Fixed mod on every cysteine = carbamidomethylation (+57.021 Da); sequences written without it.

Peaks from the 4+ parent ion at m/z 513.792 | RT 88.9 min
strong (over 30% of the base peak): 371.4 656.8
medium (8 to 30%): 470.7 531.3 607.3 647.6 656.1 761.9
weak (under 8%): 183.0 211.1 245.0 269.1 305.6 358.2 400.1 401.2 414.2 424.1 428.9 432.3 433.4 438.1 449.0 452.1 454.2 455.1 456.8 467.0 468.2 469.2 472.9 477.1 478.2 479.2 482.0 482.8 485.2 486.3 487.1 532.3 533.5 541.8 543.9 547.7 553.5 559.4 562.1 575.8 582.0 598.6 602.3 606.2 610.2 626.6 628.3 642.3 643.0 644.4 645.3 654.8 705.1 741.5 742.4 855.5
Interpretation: DQ(+0.98)IVKRELATGVPIVYHL (strong)
PTMs: deamidation on Q2
Elemental formula: C94H154N24O27
Bond coverage: 7 of 17
Protein: Phosphoglycerate mutase (gpm1, P36623)
Position in protein: 180-197
Observed mass: 2051.139 Da
Ions assigned: 245.0 b2, 269.1 y2, 358.2 b3, 371.4 b6^2 or y6^2, 414.2 y3-H2O, 432.3 y3, 470.7 b13^3, 531.3 y4, 532.3 y4 isotope, 607.3 b11^2, 644.4 y5, 645.3 y5 isotope, 647.6 b12-H2O^2 or y12-H2O^2, 656.1 y12^2 or b12^2, 761.9 b14^2

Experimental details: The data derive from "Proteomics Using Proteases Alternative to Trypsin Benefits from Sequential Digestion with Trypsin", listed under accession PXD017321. The sample comes from Schizosaccharomyces pombe OY26. Conditions of this sample: strain: oy26; material: whole cell lysate; extract: in-gel digest with AspN. Protein cleavage by Asp-N. Precursors were fragmented using CID; instrument: LTQ Orbitrap Elite. Fragment m/z values are accurate only to about 0.5.